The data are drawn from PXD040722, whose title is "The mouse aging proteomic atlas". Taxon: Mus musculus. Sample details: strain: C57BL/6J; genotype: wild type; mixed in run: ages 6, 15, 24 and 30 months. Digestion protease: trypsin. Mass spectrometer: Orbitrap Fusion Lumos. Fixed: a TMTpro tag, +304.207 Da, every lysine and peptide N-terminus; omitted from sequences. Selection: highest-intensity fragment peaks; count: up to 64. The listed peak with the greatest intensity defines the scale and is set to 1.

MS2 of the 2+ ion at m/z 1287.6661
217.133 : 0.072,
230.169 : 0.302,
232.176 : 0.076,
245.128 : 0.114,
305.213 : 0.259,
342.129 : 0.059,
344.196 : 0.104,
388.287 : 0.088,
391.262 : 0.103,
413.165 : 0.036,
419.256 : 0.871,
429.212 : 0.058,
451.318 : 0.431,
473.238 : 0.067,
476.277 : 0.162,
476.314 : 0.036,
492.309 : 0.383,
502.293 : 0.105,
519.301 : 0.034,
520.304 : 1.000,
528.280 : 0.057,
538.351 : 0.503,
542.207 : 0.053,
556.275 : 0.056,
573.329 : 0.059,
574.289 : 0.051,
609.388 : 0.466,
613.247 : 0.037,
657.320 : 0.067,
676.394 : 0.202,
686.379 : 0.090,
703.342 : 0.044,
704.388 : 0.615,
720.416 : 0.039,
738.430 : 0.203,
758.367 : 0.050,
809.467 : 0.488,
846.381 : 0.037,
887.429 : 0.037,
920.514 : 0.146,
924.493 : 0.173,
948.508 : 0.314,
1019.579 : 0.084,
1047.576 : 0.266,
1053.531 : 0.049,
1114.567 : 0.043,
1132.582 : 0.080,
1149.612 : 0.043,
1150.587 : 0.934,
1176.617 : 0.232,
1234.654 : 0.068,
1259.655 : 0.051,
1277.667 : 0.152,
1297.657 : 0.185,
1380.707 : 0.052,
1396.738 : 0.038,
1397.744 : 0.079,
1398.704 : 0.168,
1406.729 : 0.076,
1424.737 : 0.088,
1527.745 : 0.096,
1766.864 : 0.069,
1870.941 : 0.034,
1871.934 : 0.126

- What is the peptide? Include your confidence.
  #1 NTPSPFVETFPEDAEASK, 99%

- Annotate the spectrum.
  int PF-CO 217.133; int PF 245.128; tag ion 305.213; int PED 342.129; int PFV 344.196; a1 391.262; int PEDA 413.165; b1 419.256; int PSPF 429.212; y1 451.318; int PFVE 473.238; a2 492.309; b2-H2O 502.293; b2 520.304; int PSPFV 528.280; y2 538.351; int PEDAE 542.207; int PFVET 574.289; y3 609.388; int PEDAEA 613.247; int PSPFVE 657.320; a4 676.394; b4-H2O 686.379; b4 704.388; y4-H2O 720.416; y4 738.430; y5 809.467; a6 920.514; y6 924.493; b6 948.508; a7 1019.579; b7 1047.576; y7 1053.531; y8-H2O 1132.582; y8 1150.587; b8 1176.617; b9-H2O 1259.655; b9 1277.667; y9 1297.657; a10 1396.738; y10 1398.704; b10-H2O 1406.729; b10 1424.737; y11 1527.745; y14 1870.941

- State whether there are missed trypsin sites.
  Missed cleavages: none.